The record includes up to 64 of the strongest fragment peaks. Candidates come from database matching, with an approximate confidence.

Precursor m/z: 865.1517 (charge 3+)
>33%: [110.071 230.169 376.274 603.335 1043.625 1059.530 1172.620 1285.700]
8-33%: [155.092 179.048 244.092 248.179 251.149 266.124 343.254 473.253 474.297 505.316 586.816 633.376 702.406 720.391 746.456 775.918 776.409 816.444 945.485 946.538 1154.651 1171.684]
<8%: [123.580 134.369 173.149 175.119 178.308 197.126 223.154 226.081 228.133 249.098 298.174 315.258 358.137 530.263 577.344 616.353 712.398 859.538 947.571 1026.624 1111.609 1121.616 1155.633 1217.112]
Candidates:
  (tmt)-LMEVNENILHQPSLLQEK(tmt): confident, 99%
Mods: a TMT 6/10/11-plex tag on the N-terminus and a TMT 6/10/11-plex tag on K18
Molecular formula: C109[13C]8H195N27[15N]2O34S
Calculated monoisotopic mass: 2592.4351 Da
Error: -0.7 ppm
Bonds covered: 16 of 17
Protein: Protein Abitram (Abitram, Q80ZQ9)
Protein's organism: Mus musculus
Neutral mass: 2592.433 Da
Order not fixed by the main ion series: P12-S13
Peaks accounted for: 1043.625 y7, 230.169 intact tag, 1059.530 b7, 1172.620 b8, 110.071 imm. H, 603.335 b3, 1285.700 b9, 376.274 y1, 945.485 b6, 633.376 y3, 266.124 HQ internal, 343.254 b1, 816.444 b5, 505.316 y2, 746.456 y4, 702.406 b4, 244.092 NE internal, 1171.684 y8, 251.149 LH internal, 1154.651 y8-NH3, 474.297 b2, 775.918 b11++, 859.538 y5, 315.258 a1, 358.137 NEN internal, 577.344 y8-H2O++, 226.081 NE-H2O internal, 223.154 LH-CO internal, 298.174 PSL internal, 616.353 y3-NH3, 228.133 NI internal

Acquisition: Organisms in this study: Homo sapiens and Mus musculus. Sample details: method: TMT isobaric labelling, high pH reversed-phase fractionation, nanoLC-MS/MS DDA; fraction: fraction 3. Digested with trypsin. Fragmentation by HCD.